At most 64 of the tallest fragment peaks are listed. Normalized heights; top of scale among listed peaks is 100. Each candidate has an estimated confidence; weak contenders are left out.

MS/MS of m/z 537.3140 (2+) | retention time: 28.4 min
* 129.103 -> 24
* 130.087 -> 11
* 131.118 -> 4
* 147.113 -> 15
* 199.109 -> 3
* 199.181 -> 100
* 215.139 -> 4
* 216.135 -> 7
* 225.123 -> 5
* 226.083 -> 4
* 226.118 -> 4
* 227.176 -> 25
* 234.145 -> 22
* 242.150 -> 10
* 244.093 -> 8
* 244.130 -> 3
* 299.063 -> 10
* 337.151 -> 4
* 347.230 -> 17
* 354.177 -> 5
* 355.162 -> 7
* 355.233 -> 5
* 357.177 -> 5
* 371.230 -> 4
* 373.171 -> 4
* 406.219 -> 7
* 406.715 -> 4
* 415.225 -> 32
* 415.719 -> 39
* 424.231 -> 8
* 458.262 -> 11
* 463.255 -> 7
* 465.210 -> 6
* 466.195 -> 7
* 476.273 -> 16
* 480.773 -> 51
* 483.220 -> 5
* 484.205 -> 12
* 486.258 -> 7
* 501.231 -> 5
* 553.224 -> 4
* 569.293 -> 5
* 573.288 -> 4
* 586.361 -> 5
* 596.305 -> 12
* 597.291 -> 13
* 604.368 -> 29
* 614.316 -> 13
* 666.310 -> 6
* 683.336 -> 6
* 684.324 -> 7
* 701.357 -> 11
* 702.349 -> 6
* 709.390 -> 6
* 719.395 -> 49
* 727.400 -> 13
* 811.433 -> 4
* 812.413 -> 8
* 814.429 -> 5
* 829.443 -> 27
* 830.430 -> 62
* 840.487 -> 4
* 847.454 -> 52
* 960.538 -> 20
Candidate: ILQDKELSK
Match probability: 99%
PTMs: none
Theoretical neutral mass: 1072.6128 Da
Source protein: DNA polymerase subunit gamma-2 (POLG2, Q9UHN1)
Taxon: Homo sapiens
Measured neutral mass: 1072.613 Da
Interpreted peaks: y1-H2O+ at 129.103; y1-NH3+ at 130.087; y1+ at 147.113; a2+ at 199.181; y2-H2O+ at 216.135; b2+ at 227.176; y2+ at 234.145; internal LQ at 242.150; internal QD at 244.093; internal DK at 244.130; y3+ at 347.230; internal DKE-H2O at 355.162; b3+ at 355.233; internal LQD at 357.177; internal KEL at 371.230; internal DKE at 373.171; y7-H2O++ at 415.225; y7-NH3++ at 415.719; y7++ at 424.231; y4-H2O+ at 458.262; y4+ at 476.273; y8++ at 480.773; internal DKEL at 486.258; internal QDKE at 501.231; y5-H2O+ at 586.361; y5+ at 604.368; b6-H2O+ at 709.390; y6+ at 719.395; b6+ at 727.400; y7-H2O+ at 829.443; y7-NH3+ at 830.430; b7+ at 840.487; y7+ at 847.454; y8+ at 960.538

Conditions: The specimen is from Homo sapiens. For these spectra the fragmentation method was HCD.